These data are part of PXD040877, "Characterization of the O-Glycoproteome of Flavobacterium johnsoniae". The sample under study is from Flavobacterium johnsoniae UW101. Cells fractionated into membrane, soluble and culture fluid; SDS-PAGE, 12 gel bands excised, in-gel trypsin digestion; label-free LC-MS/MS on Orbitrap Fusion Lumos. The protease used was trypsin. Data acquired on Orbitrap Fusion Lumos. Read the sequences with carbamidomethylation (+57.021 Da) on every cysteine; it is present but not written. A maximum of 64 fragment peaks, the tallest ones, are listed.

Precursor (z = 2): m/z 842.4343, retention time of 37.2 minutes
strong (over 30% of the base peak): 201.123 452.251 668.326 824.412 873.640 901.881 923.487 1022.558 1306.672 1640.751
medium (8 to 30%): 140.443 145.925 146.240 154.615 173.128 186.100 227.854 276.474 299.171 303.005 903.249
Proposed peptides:
  SLISNM(ox)VVGVSEGFTK, 0.90
Mods: oxidation on M6
Monoisotopic mass: 1682.8549 Da
Error: -0.5 ppm
Intensity explained: 57%
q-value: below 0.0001
Protein: Large ribosomal subunit protein uL6 (rplF, A5FN06)
Residues: 69-84
Species: Flavobacterium johnsoniae
Measured neutral mass: 1682.854 Da
Annotation: 452.251 -> y4, 668.326 -> y6, 824.412 -> y8, 923.487 -> y9, 1022.558 -> y10, 201.123 -> b2, 1306.672 -> y13-CH4SO, 173.128 -> a2